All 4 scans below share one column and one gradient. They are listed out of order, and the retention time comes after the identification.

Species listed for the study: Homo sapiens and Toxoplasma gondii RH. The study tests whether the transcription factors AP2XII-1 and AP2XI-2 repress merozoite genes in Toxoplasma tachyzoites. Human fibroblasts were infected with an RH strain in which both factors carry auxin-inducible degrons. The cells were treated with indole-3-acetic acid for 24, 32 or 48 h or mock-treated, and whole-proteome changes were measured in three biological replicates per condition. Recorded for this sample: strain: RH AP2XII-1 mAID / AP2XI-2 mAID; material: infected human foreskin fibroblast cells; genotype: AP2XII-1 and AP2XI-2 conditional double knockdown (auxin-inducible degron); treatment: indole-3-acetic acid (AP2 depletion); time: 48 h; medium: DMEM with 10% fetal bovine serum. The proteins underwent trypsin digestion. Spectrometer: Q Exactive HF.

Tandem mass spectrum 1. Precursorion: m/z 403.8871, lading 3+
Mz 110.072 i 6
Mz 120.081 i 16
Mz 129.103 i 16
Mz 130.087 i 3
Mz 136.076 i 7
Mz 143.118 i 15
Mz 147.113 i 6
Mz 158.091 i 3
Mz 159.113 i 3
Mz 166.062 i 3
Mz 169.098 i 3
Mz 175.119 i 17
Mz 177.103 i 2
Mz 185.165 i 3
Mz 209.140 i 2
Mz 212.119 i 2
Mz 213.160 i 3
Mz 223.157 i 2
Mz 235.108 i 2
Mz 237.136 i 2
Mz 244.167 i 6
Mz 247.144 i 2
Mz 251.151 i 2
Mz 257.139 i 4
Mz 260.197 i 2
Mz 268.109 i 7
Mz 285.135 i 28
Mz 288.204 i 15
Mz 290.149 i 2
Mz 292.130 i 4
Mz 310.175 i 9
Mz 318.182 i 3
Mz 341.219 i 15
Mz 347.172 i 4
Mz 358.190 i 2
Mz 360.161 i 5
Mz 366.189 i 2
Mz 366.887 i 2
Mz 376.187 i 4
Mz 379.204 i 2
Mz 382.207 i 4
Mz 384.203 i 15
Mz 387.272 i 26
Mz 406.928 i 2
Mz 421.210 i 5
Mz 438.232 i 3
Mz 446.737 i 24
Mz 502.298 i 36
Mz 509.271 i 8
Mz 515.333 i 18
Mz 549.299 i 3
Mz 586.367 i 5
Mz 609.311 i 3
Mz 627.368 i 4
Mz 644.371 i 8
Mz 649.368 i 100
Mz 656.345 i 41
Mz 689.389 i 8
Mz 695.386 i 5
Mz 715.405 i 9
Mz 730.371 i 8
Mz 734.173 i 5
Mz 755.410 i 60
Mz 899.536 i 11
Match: GIFHVFAQYK
Match confidence: 99%
Annotated peaks:
Mz 110.072 i 6 ann imm(H)
Mz 120.081 i 16 ann imm(F)
Mz 129.103 i 16 ann y1-H2O+
Mz 130.087 i 3 ann y1-NH3+
Mz 136.076 i 7 ann imm(Y)
Mz 143.118 i 15 ann a2+
Mz 147.113 i 6 ann y1+
Mz 158.091 i 3 ann ?
Mz 159.113 i 3 ann ?
Mz 166.062 i 3 ann ?
Mz 169.098 i 3 ann ?
Mz 175.119 i 17 ann ?
Mz 177.103 i 2 ann ?
Mz 185.165 i 3 ann ?
Mz 209.140 i 2 ann ?
Mz 212.119 i 2 ann ?
Mz 213.160 i 3 ann ?
Mz 223.157 i 2 ann ?
Mz 235.108 i 2 ann ?
Mz 237.136 i 2 ann ?
Mz 244.167 i 6 ann ?
Mz 247.144 i 2 ann ?
Mz 251.151 i 2 ann ?
Mz 257.139 i 4 ann ?
Mz 260.197 i 2 ann ?
Mz 268.109 i 7 ann ?
Mz 285.135 i 28 ann ?
Mz 288.204 i 15 ann ?
Mz 290.149 i 2 ann ?
Mz 292.130 i 4 ann ?
Mz 310.175 i 9 ann y2+
Mz 318.182 i 3 ann b3+
Mz 341.219 i 15 ann ?
Mz 347.172 i 4 ann int(FAQ)
Mz 358.190 i 2 ann ?
Mz 360.161 i 5 ann ?
Mz 366.189 i 2 ann ?
Mz 366.887 i 2 ann ?
Mz 376.187 i 4 ann ?
Mz 379.204 i 2 ann ?
Mz 382.207 i 4 ann ?
Mz 384.203 i 15 ann int(FHV)
Mz 387.272 i 26 ann ?
Mz 406.928 i 2 ann ?
Mz 421.210 i 5 ann y3-NH3+
Mz 438.232 i 3 ann y3+
Mz 446.737 i 24 ann y7++
Mz 502.298 i 36 ann ?
Mz 509.271 i 8 ann y4+
Mz 515.333 i 18 ann ?
Mz 549.299 i 3 ann ?
Mz 586.367 i 5 ann ?
Mz 609.311 i 3 ann ?
Mz 627.368 i 4 ann ?
Mz 644.371 i 8 ann ?
Mz 649.368 i 100 ann ?
Mz 656.345 i 41 ann y5+
Mz 689.389 i 8 ann ?
Mz 695.386 i 5 ann ?
Mz 715.405 i 9 ann ?
Mz 730.371 i 8 ann ?
Mz 734.173 i 5 ann ?
Mz 755.410 i 60 ann y6+
Mz 899.536 i 11 ann ?
Elution time: 118.9 minutes

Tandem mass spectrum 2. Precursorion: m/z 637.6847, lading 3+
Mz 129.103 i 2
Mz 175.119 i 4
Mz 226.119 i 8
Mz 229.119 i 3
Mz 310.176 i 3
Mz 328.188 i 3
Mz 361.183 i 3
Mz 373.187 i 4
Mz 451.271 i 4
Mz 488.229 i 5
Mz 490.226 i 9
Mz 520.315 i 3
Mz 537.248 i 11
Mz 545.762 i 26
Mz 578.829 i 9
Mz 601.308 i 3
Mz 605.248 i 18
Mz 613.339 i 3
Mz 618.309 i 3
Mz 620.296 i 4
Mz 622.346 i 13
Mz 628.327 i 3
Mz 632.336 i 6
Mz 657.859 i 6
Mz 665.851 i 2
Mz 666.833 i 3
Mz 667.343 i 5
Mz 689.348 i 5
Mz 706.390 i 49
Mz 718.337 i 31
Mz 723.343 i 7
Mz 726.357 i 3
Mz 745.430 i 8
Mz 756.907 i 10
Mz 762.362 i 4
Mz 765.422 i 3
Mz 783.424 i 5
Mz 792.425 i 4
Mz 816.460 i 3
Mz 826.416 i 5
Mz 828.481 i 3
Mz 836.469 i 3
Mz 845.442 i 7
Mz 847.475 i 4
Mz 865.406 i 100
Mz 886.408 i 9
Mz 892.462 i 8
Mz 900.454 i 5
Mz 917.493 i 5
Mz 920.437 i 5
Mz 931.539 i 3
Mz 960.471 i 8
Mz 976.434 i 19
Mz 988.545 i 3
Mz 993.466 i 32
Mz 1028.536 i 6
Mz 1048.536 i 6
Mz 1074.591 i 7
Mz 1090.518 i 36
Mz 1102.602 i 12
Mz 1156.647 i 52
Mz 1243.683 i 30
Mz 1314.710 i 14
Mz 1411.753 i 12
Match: LDVATPASPASRPGAPLYK
Match confidence: 99%
Annotated peaks:
Mz 129.103 i 2 ann y1-H2O+
Mz 175.119 i 4 ann ?
Mz 226.119 i 8 ann int(PGA)
Mz 229.119 i 3 ann b2+
Mz 310.176 i 3 ann y2+
Mz 328.188 i 3 ann b3+
Mz 361.183 i 3 ann ?
Mz 373.187 i 4 ann ?
Mz 451.271 i 4 ann y8++
Mz 488.229 i 5 ann ?
Mz 490.226 i 9 ann ?
Mz 520.315 i 3 ann y4+
Mz 537.248 i 11 ann ?
Mz 545.762 i 26 ann ?
Mz 578.829 i 9 ann y11++
Mz 601.308 i 3 ann ?
Mz 605.248 i 18 ann ?
Mz 613.339 i 3 ann y12-H2O++
Mz 618.309 i 3 ann ?
Mz 620.296 i 4 ann ?
Mz 622.346 i 13 ann y12++
Mz 628.327 i 3 ann ?
Mz 632.336 i 6 ann b13++
Mz 657.859 i 6 ann y13++
Mz 665.851 i 2 ann ?
Mz 666.833 i 3 ann ?
Mz 667.343 i 5 ann ?
Mz 689.348 i 5 ann ?
Mz 706.390 i 49 ann y14++
Mz 718.337 i 31 ann ?
Mz 723.343 i 7 ann ?
Mz 726.357 i 3 ann ?
Mz 745.430 i 8 ann y7+
Mz 756.907 i 10 ann y15++
Mz 762.362 i 4 ann ?
Mz 765.422 i 3 ann ?
Mz 783.424 i 5 ann y16-H2O++
Mz 792.425 i 4 ann y16++
Mz 816.460 i 3 ann ?
Mz 826.416 i 5 ann ?
Mz 828.481 i 3 ann ?
Mz 836.469 i 3 ann ?
Mz 845.442 i 7 ann ?
Mz 847.475 i 4 ann ?
Mz 865.406 i 100 ann ?
Mz 886.408 i 9 ann ?
Mz 892.462 i 8 ann ?
Mz 900.454 i 5 ann ?
Mz 917.493 i 5 ann ?
Mz 920.437 i 5 ann ?
Mz 931.539 i 3 ann ?
Mz 960.471 i 8 ann ?
Mz 976.434 i 19 ann ?
Mz 988.545 i 3 ann y9+
Mz 993.466 i 32 ann ?
Mz 1028.536 i 6 ann ?
Mz 1048.536 i 6 ann ?
Mz 1074.591 i 7 ann ?
Mz 1090.518 i 36 ann ?
Mz 1102.602 i 12 ann ?
Mz 1156.647 i 52 ann y11+
Mz 1243.683 i 30 ann y12+
Mz 1314.710 i 14 ann y13+
Mz 1411.753 i 12 ann y14+
Looks chimeric with: GGAPQFLDEADR, 2+, precursor 638.30. Ions: 175.12: y1+, 361.18: y3+, 490.23: y4+, 718.34: y6+, 865.41: y7+, 993.47: y8+, 1090.52: y9+
Elution time: 70.0 minutes

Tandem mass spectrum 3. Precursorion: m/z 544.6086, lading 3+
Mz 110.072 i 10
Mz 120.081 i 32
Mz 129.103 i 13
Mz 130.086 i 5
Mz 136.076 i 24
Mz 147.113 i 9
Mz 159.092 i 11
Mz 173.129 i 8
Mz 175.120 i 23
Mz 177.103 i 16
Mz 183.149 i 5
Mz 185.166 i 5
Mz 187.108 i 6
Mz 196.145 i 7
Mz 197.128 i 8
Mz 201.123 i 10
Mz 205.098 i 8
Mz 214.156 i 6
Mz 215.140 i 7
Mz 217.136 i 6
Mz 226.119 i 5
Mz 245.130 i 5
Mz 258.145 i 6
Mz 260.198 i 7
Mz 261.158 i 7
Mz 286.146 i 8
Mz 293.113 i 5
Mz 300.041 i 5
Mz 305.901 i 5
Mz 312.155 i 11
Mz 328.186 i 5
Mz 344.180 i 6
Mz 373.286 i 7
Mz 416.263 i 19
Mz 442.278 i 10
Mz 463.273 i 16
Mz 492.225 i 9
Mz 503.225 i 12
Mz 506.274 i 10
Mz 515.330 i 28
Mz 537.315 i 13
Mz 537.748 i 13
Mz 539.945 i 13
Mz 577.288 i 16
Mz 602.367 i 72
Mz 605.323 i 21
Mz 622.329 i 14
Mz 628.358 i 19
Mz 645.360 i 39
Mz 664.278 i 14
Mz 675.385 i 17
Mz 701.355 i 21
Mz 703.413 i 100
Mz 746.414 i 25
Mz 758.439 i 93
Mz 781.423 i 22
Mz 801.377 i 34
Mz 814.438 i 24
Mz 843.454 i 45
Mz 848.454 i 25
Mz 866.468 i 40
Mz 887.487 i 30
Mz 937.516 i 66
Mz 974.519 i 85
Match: GFEFDVAYTSVLQR
Match confidence: 99%
Annotated peaks:
Mz 110.072 i 10 ann ?
Mz 120.081 i 32 ann imm(F)
Mz 129.103 i 13 ann ?
Mz 130.086 i 5 ann ?
Mz 136.076 i 24 ann imm(Y)
Mz 147.113 i 9 ann ?
Mz 159.092 i 11 ann ?
Mz 173.129 i 8 ann ?
Mz 175.120 i 23 ann y1+
Mz 177.103 i 16 ann a2+
Mz 183.149 i 5 ann ?
Mz 185.166 i 5 ann ?
Mz 187.108 i 6 ann ?
Mz 196.145 i 7 ann ?
Mz 197.128 i 8 ann ?
Mz 201.123 i 10 ann ?
Mz 205.098 i 8 ann b2+
Mz 214.156 i 6 ann ?
Mz 215.140 i 7 ann ?
Mz 217.136 i 6 ann ?
Mz 226.119 i 5 ann ?
Mz 245.130 i 5 ann ?
Mz 258.145 i 6 ann ?
Mz 260.198 i 7 ann ?
Mz 261.158 i 7 ann ?
Mz 286.146 i 8 ann ?
Mz 293.113 i 5 ann ?
Mz 300.041 i 5 ann ?
Mz 305.901 i 5 ann ?
Mz 312.155 i 11 ann ?
Mz 328.186 i 5 ann ?
Mz 344.180 i 6 ann ?
Mz 373.286 i 7 ann ?
Mz 416.263 i 19 ann y3+
Mz 442.278 i 10 ann ?
Mz 463.273 i 16 ann ?
Mz 492.225 i 9 ann ?
Mz 503.225 i 12 ann ?
Mz 506.274 i 10 ann ?
Mz 515.330 i 28 ann y4+
Mz 537.315 i 13 ann ?
Mz 537.748 i 13 ann ?
Mz 539.945 i 13 ann ?
Mz 577.288 i 16 ann ?
Mz 602.367 i 72 ann y5+
Mz 605.323 i 21 ann ?
Mz 622.329 i 14 ann ?
Mz 628.358 i 19 ann ?
Mz 645.360 i 39 ann ?
Mz 664.278 i 14 ann ?
Mz 675.385 i 17 ann ?
Mz 701.355 i 21 ann ?
Mz 703.413 i 100 ann y6+
Mz 746.414 i 25 ann ?
Mz 758.439 i 93 ann ?
Mz 781.423 i 22 ann ?
Mz 801.377 i 34 ann ?
Mz 814.438 i 24 ann ?
Mz 843.454 i 45 ann ?
Mz 848.454 i 25 ann ?
Mz 866.468 i 40 ann y7+
Mz 887.487 i 30 ann ?
Mz 937.516 i 66 ann y8+
Mz 974.519 i 85 ann ?
Elution time: 209.6 minutes

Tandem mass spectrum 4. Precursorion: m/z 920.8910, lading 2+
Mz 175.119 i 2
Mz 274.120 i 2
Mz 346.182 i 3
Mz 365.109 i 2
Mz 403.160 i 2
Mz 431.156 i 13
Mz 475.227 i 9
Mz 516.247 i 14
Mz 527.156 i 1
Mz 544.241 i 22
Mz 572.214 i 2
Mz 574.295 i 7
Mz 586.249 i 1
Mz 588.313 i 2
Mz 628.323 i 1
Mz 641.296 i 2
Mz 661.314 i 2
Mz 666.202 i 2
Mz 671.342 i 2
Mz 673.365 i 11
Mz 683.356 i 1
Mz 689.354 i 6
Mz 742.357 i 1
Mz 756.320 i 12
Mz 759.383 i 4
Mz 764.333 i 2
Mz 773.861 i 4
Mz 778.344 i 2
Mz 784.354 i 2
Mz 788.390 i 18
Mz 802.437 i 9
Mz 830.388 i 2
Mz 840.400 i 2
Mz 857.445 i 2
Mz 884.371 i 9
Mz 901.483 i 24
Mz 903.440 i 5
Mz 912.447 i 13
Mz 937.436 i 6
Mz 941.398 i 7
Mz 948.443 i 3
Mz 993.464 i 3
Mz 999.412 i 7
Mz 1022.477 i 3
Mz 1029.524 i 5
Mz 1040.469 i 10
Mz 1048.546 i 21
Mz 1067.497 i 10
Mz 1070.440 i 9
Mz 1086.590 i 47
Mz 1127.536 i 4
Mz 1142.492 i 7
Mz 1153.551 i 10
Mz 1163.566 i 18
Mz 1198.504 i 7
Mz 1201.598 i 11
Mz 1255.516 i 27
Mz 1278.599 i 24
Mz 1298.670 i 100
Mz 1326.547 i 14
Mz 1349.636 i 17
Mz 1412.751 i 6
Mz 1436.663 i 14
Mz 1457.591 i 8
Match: EDC[Carbamidomethyl]SADDFIDVVEGNR
Match confidence: 99%
Annotated peaks:
Mz 175.119 i 2 ann y1+
Mz 274.120 i 2 ann ?
Mz 346.182 i 3 ann y3+
Mz 365.109 i 2 ann ?
Mz 403.160 i 2 ann ?
Mz 431.156 i 13 ann ?
Mz 475.227 i 9 ann y4+
Mz 516.247 i 14 ann ?
Mz 527.156 i 1 ann ?
Mz 544.241 i 22 ann ?
Mz 572.214 i 2 ann ?
Mz 574.295 i 7 ann y5+
Mz 586.249 i 1 ann ?
Mz 588.313 i 2 ann ?
Mz 628.323 i 1 ann ?
Mz 641.296 i 2 ann ?
Mz 661.314 i 2 ann ?
Mz 666.202 i 2 ann ?
Mz 671.342 i 2 ann ?
Mz 673.365 i 11 ann y6+
Mz 683.356 i 1 ann ?
Mz 689.354 i 6 ann ?
Mz 742.357 i 1 ann ?
Mz 756.320 i 12 ann ?
Mz 759.383 i 4 ann ?
Mz 764.333 i 2 ann ?
Mz 773.861 i 4 ann ?
Mz 778.344 i 2 ann ?
Mz 784.354 i 2 ann ?
Mz 788.390 i 18 ann y7+
Mz 802.437 i 9 ann ?
Mz 830.388 i 2 ann ?
Mz 840.400 i 2 ann ?
Mz 857.445 i 2 ann ?
Mz 884.371 i 9 ann ?
Mz 901.483 i 24 ann y8+
Mz 903.440 i 5 ann ?
Mz 912.447 i 13 ann ?
Mz 937.436 i 6 ann ?
Mz 941.398 i 7 ann ?
Mz 948.443 i 3 ann ?
Mz 993.464 i 3 ann ?
Mz 999.412 i 7 ann ?
Mz 1022.477 i 3 ann ?
Mz 1029.524 i 5 ann ?
Mz 1040.469 i 10 ann ?
Mz 1048.546 i 21 ann y9+
Mz 1067.497 i 10 ann ?
Mz 1070.440 i 9 ann ?
Mz 1086.590 i 47 ann ?
Mz 1127.536 i 4 ann ?
Mz 1142.492 i 7 ann ?
Mz 1153.551 i 10 ann ?
Mz 1163.566 i 18 ann y10+
Mz 1198.504 i 7 ann ?
Mz 1201.598 i 11 ann ?
Mz 1255.516 i 27 ann ?
Mz 1278.599 i 24 ann y11+
Mz 1298.670 i 100 ann ?
Mz 1326.547 i 14 ann ?
Mz 1349.636 i 17 ann y12+
Mz 1412.751 i 6 ann ?
Mz 1436.663 i 14 ann y13+
Mz 1457.591 i 8 ann ?
Elution time: 159.3 minutes